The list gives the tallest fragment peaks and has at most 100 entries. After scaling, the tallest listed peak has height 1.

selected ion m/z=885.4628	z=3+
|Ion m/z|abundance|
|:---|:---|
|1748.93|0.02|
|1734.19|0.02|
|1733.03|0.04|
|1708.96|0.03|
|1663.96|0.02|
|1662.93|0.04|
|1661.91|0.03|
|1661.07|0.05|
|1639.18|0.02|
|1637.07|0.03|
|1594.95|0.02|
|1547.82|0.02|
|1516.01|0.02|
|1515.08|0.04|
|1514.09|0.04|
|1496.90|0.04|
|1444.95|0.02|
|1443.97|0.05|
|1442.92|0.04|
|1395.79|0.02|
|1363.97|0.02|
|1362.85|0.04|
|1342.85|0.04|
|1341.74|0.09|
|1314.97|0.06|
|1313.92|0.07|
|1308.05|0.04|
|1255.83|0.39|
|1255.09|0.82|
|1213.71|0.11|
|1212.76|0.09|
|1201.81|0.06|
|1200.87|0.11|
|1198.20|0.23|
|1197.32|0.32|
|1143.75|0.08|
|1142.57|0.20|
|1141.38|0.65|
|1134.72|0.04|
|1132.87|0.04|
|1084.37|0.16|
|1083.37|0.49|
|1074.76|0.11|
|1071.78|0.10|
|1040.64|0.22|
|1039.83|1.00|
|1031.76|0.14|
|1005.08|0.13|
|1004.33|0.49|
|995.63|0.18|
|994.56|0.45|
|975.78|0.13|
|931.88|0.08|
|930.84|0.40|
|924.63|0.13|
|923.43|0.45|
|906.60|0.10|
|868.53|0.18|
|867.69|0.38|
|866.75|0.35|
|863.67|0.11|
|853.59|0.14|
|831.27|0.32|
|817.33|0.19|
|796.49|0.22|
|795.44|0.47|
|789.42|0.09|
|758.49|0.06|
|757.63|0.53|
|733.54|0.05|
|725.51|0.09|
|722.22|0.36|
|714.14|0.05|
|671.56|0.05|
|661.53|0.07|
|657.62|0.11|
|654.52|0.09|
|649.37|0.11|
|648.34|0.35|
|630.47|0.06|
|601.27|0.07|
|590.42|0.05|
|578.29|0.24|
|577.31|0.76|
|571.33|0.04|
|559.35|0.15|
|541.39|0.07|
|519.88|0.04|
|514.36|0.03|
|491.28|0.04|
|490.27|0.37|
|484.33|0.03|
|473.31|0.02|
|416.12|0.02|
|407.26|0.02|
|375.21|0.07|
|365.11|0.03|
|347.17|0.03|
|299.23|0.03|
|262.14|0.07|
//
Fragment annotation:
ion	m/z
y2	262.14
y3	375.21
y4	490.27
y5	577.31
y6	648.34
y7	795.44
y8	923.43
y9	994.56
y10++	571.33
y11	1212.76
y12	1341.74
y12++	671.56
b2	299.23
b4	541.39
b5	654.52
b6	725.51
b7	853.59
b9	1071.78
b11++	657.62
b12	1442.92
b12++	722.22
b13++	757.63
b14++	831.27
b15++	866.75
b16++	930.84
b17++	1004.33
b18++	1039.83
b19++	1083.37
b21++	1197.32
b22++	1255.09
y5-H2O	559.35
b13-NH3	1496.90
y4 M+1	491.28
y5 M+1	578.29
y6 M+1	649.37
y7 M+1	796.49
y8 M+1	924.63
y9 M+1	995.63
y12 M+1	1342.85
Best match: [+57.0215]-LKLELAQFAELEAFAQFASDLDK
Reliability: low, 55%
Lower-ranked matches: LKLE[+57.0215]LAQFAELEAFAQFASDLDK [very low, 5%]; LK[+57.0215]LELAQFAELEAFAQFASDLDK [very low, 5%]; something else [very low, 35%]
Localization is not certain.
Neutral mass: 2653.367 Da

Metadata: Derived from Populus tremula x Populus alba. Recorded for this sample: strain: INRA 717-1B4; material: leaf; extract: chitin bead affinity pull-down, SDS-PAGE gel slice in-gel tryptic digest. Digestion protease: trypsin. MS used: LTQ Orbitrap Velos. Expect fragment mass errors of up to 0.5 m/z.